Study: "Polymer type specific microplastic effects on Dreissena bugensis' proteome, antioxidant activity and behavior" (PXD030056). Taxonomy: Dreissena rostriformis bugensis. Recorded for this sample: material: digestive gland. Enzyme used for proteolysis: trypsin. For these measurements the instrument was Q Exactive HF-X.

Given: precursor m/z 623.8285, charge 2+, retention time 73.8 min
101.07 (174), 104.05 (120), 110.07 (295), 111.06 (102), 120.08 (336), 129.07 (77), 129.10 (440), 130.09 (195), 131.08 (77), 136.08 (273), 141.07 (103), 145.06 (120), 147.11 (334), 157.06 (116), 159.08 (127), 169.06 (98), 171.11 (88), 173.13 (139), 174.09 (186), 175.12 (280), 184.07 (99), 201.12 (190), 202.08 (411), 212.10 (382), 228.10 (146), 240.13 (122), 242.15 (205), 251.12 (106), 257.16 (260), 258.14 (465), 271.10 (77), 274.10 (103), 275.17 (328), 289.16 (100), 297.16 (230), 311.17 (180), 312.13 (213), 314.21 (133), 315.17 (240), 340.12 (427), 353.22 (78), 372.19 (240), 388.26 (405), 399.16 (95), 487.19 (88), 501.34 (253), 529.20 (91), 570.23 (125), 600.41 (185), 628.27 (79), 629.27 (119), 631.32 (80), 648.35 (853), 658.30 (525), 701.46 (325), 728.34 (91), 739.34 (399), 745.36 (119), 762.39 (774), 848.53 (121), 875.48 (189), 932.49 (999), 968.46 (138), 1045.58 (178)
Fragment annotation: y1 +R 175.12, y2 +N 289.16, y5 +PYV 648.35, y6 +N 762.39, y7 +I 875.48, y8 +G 932.49, y9 +L 1045.58, b2 +NS 202.08, b3 +L 315.17, b4 +G 372.19, y5-NH3 631.32, y6-NH3 745.36, b2-H2O 184.07, b3-H2O 297.16, a2 174.09, internal SLG-H2O 240.13, internal SLG 258.14, imm Y 136.08
Matches:
- NSLGINPYVNR [0.99]
PTMs: none | Elemental formula: C54H87N17O17 | Explained intensity: 40% | Protein match: Calponin-homology (CH) domain-containing protein (DPMN_006175, A0A9D4RUM4) | Protein positions: 2-12 | Precursor neutral mass: 1245.642 Da | Residues whose order the peaks leave open: N1-S2, P7-V9